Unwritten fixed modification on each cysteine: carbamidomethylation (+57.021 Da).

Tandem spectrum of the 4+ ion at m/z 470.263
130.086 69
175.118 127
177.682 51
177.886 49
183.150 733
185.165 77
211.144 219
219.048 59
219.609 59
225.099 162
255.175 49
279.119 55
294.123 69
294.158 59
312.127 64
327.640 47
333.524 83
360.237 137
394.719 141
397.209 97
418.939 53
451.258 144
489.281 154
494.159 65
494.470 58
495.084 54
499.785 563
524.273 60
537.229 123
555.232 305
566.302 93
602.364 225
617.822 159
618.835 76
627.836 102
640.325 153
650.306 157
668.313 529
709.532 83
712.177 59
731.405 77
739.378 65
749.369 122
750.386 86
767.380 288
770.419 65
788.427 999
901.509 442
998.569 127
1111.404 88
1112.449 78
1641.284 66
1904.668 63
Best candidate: SHSWGIVLPLGELEGKR (prob. 0.99)
Modified residues: none
Calculated monoisotopic mass: 1877.0159 Da
Matched intensity: 77%
Backbone bonds with an ion: 13 of 16
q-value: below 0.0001
Protein's organism: Mus musculus
Neutral mass: 1877.023 Da
Order not shown by the fragments: S1-H2, W4-G5, G15-K16
Fragment ions:
175.118	y1
183.150	internal LP-CO
211.144	internal LP
225.099	b2
294.123	b3-H2O
312.127	b3
333.524	y9^3+
360.237	y3
394.719	y7^2+
397.209	internal PLGE
451.258	y8^2+
489.281	y4
499.785	y9^2+
537.229	b5-H2O
555.232	b5
602.364	y5
640.325	a6
650.306	b6-H2O
668.313	b6
731.405	y6
749.369	b7-H2O
767.380	b7
770.419	y7-H2O
788.427	y7
901.509	y8
998.569	y9

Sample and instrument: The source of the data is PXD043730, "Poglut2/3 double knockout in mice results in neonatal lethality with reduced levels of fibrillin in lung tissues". Source organism: Mus musculus. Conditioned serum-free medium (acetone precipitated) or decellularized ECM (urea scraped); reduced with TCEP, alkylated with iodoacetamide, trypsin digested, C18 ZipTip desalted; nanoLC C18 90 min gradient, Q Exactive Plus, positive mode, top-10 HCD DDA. Proteins were subjected to digestion with trypsin. The experiment used HCD for fragmentation.